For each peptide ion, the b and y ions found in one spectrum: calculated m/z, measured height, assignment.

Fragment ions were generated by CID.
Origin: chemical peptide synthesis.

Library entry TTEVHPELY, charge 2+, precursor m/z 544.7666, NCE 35
182.081 29 y1+
203.103 26 b2+
295.165 16 y2+
332.145 6 b3+
333.166 1 b6++
397.688 2 b7++
424.208 1 y3+
431.214 9 b4+
443.719 2 y7++
454.230 34 b8++
494.243 5 y8++
521.261 57 y4+
568.273 42 b5+
658.320 21 y5+
665.325 1 b6+
757.388 26 y6+
794.368 21 b7+
886.430 100 y7+
907.452 97 b8+
987.478 5 y8+

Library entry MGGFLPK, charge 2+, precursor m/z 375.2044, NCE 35
147.113 1 y1+
189.069 7 b2+
244.166 9 y2+
246.091 1 b3+
281.173 1 y5++
309.684 1 y6++
357.250 4 y3+
393.159 2 b4+
504.318 2 y4+
506.243 4 b5+
561.340 19 y5+
603.296 1 b6+
618.361 100 y6+

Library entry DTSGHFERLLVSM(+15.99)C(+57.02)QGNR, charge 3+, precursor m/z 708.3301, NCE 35
217.082 3 b2+
289.162 3 y2+
304.114 3 b3+
323.135 2 b6++
346.183 11 y3+
361.135 4 b4+
391.158 5 y6++
434.674 12 y7++
465.707 22 b8++
474.242 11 y4+
484.208 8 y8++
498.194 23 b5+
522.249 57 b9++
578.791 78 b10++
597.292 16 y10++
628.325 100 b11++
634.273 35 y5+
645.263 16 b6+
671.841 46 b12++
675.342 32 y11++
739.864 36 y12++
745.359 11 b13++
774.305 11 b7+
781.308 41 y6+
813.398 83 y13++
825.374 13 b14++
868.340 61 y7+
881.927 22 y14++
889.403 17 b15++
910.438 36 y15++
917.914 12 b16++
930.406 5 b8+
953.954 49 y16++
967.408 43 y8+
974.936 23 b17++
1043.490 7 b9+
1080.492 5 y9+
1156.575 8 b10+
1193.577 2 y10+
1255.643 9 b11+
1342.675 1 b12+

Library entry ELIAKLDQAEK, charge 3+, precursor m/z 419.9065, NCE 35
147.113 7 y1+
174.100 1 y3++
238.129 3 y4++
243.134 2 b2+
276.155 2 y2+
278.179 1 b5++
295.643 4 y5++
334.721 6 b6++
347.193 9 y3+
352.185 13 y6++
356.218 3 b3+
392.234 8 b7++
416.232 5 y7++
427.255 1 b4+
451.751 100 y8++
456.263 8 b8++
475.251 10 y4+
508.293 47 y9++
555.350 2 b5+
556.303 2 b10++
590.278 13 y5+
668.434 4 b6+
703.362 5 y6+
783.461 1 b7+
911.520 1 b8+
982.557 1 b9+

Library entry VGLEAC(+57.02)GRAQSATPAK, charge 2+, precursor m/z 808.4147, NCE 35
270.181 2 b3+
315.203 44 y3+
387.211 1 y8++
399.224 5 b4+
416.250 16 y4+
422.211 2 b8++
457.729 1 b9++
465.262 3 y9++
470.261 2 b5+
487.287 5 y5+
565.275 4 b11++
573.788 1 y11++
574.320 15 y6+
600.793 4 b12++
609.306 14 y12++
630.292 3 b6+
651.317 8 b13++
673.828 5 y13++
687.313 2 b7+
699.843 4 b14++
702.378 5 y7+
730.370 12 y14++
735.362 10 b15++
758.880 6 y15++
773.415 17 y8+
843.414 7 b8+
914.451 6 b9+
929.516 3 y9+
986.538 7 y10+
1042.510 20 b10+
1129.542 11 b11+
1146.568 9 y11+
1200.579 27 b12+
1217.606 7 y12+
1301.627 100 b13+
1346.648 2 y13+
1398.679 1 b14+
1469.717 5 b15+

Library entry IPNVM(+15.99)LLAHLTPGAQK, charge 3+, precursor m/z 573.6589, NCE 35
202.119 1 y4++
211.144 5 b2+
250.645 2 y5++
275.171 1 y2+
301.169 1 y6++
325.187 2 b3+
346.208 1 y3+
403.230 2 y4+
424.255 5 b4+
426.240 12 y8++
461.759 7 y9++
500.283 32 y5+
503.281 44 b9++
518.301 6 y10++
559.823 18 b10++
601.330 34 y6+
610.347 17 b11++
648.361 26 y12++
684.375 5 b6+
687.384 2 b13++
697.895 19 y13++
714.414 28 y7+
722.903 16 b14++
754.916 86 y14++
786.932 9 b15++
797.459 3 b7+
803.443 100 y15++
851.473 4 y8+
868.496 10 b8+
922.510 3 y9+
1005.555 3 b9+
1035.595 1 y10+
1118.639 1 b10+
1148.679 1 y11+
1219.687 5 b11+

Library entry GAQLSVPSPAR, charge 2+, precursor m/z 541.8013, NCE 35
175.119 1 y1+
246.156 1 y2+
257.124 5 b3+
264.150 1 y5++
343.209 4 y3+
357.201 1 y7++
370.208 8 b4+
430.241 3 y4+
457.241 13 b5+
477.772 5 y9++
513.291 1 y10++
527.294 100 y5+
556.309 30 b6+
626.362 16 y6+
653.362 2 b7+
713.394 17 y7+
740.394 2 b8+
826.478 5 y8+
837.446 1 b9+
908.484 1 b10+
954.537 1 y9+

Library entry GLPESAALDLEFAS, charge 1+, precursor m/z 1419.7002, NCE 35
397.208 1 b4+
453.198 1 y4+
484.240 1 b5+
555.277 1 b6+
566.282 1 y5+
626.314 4 b7+
681.309 1 y6+
739.398 10 b8+
794.393 2 y7+
854.425 9 b9+
865.430 3 y8+
936.467 1 y9+
967.509 15 b10+
1023.499 2 y10+
1096.552 39 b11+
1152.542 1 y11+
1243.620 54 b12+
1249.595 37 y12+
1314.658 100 b13+
1362.679 1 y13+